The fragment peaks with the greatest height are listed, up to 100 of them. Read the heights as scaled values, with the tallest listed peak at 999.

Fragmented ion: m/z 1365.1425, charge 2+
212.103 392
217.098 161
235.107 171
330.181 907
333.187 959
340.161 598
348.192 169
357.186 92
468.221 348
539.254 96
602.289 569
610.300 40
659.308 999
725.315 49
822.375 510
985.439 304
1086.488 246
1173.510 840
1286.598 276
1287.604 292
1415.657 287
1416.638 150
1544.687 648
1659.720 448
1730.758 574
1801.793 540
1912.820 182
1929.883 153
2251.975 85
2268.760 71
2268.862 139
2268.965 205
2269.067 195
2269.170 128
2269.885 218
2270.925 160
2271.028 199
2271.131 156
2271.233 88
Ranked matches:
* FSLLPNQQAADEEISTYYGPGDASR (99%)
PTMs: none; Molecular formula: C119H177N31O43; Monoisotopic mass: 2728.2617 Da; Precursor mass error: +3.2 ppm; Bond coverage: 17 of 24; Observed mass: 2728.270 Da
Labelled peaks: 659.308 (y7) | 333.187 (y3) | 330.181 (b3-H2O) | 1173.510 (y11) | 1544.687 (y14) | 340.161 (internal-PNQ) | 1730.758 (y16) | 602.289 (y6) | 1801.793 (y17) | 822.375 (y8) | 1659.720 (y15) | 212.103 (internal-PN) | 468.221 (internal-PNQQ) | 985.439 (y9) | 1287.604 (y12 iso1) | 1415.657 (y13) | 1286.598 (y12) | 1086.488 (y10) | 2268.965 (y21) | 1912.820 (y18-NH3) | 235.107 (b2) | 348.192 (b3) | 217.098 (b2-H2O) | 1929.883 (y18) | 539.254 (internal-PNQQA) | 2251.975 (y21-NH3)

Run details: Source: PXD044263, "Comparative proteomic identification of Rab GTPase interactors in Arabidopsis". The specimen is from Arabidopsis thaliana. enzyme=trypsin. MS used: Q Exactive.